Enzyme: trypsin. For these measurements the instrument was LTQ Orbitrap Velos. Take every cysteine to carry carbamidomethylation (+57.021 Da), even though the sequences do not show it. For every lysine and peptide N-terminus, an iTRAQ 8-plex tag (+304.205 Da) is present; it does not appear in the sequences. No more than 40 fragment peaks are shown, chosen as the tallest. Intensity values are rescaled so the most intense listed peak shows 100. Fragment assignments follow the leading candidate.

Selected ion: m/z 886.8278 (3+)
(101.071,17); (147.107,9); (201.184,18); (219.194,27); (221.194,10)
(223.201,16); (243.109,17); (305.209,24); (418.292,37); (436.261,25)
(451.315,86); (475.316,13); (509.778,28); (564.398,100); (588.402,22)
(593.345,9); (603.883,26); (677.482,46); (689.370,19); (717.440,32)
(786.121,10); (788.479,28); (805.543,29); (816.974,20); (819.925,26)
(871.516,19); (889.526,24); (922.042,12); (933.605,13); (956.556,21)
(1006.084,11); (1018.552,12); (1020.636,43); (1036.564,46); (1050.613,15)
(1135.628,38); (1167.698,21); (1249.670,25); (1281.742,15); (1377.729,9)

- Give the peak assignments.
  451.315 y1, 564.398 y2, 677.482 y3, 805.543 y4, 933.605 y5, 1020.636 y6, 1167.698 y7, 1281.742 y8, 418.292 b1, 475.316 b2, 588.402 b3, 717.440 b4, 788.479 b5, 889.526 b6, 1036.564 b7, 1135.628 b8, 1249.670 b9, 1377.729 b10, 871.516 b6-H2O, 1018.552 b7-H2O, 243.109 int(NQ), 101.071 immonium Q, 305.209 intact tag

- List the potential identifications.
  LGLEATM[+15.9949]VNQNFSQQILK - very strong, 99%

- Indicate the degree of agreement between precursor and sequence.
  With a calculated m/z of 886.8297, the error comes to -2.1 ppm.